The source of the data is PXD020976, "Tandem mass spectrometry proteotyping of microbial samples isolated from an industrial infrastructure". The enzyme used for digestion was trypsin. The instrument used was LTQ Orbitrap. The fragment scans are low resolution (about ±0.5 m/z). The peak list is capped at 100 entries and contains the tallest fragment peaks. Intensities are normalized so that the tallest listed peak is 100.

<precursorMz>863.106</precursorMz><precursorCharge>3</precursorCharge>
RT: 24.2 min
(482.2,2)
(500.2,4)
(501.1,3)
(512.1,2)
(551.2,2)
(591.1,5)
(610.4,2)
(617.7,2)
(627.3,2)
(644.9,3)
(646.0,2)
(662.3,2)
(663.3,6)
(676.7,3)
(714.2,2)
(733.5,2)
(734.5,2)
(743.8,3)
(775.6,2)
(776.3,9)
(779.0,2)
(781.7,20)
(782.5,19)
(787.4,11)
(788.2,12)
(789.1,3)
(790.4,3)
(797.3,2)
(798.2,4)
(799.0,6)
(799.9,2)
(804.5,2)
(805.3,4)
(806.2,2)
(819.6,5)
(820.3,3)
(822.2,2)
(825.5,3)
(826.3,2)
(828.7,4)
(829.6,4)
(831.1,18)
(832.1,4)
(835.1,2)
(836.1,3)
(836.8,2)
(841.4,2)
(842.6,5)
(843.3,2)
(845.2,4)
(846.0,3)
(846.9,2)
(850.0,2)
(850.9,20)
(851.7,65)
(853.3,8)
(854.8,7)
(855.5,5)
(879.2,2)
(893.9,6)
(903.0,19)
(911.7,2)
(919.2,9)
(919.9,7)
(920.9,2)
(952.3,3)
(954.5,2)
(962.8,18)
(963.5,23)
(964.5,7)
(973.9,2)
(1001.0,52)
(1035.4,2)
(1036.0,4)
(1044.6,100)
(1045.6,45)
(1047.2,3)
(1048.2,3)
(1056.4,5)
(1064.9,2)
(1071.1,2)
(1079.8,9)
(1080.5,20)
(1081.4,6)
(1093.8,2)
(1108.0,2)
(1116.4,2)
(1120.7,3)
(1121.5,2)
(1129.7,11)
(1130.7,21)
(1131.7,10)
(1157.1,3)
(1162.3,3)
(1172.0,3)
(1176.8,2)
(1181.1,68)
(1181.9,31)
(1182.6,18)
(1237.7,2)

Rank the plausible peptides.
ILTTAYSEIEDTVEAVNQGQIHR - 99%

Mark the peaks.
- y18++, 1044.6
- y21++, 1181.1
- y20++, 1130.7
- y17++, 962.8
- b21-H2O++, 1129.7
- y16++, 919.2
- y19++, 1079.8
- b6, 663.3
- b5, 500.2
- y22++, 1237.7

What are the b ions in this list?
b5 and b6.

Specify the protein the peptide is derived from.
Response regulator (DEE74_11695, A0A2P4RE92, Ralstonia pickettii), residues 89 to 111 (not unique: other genes encoding it, 2).

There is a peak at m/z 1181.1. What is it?
The peak at m/z 1181.1 is the ion y21++, which here means the last 21 residues (TTAYSEIEDTVEAVNQGQIHR), charge 2+.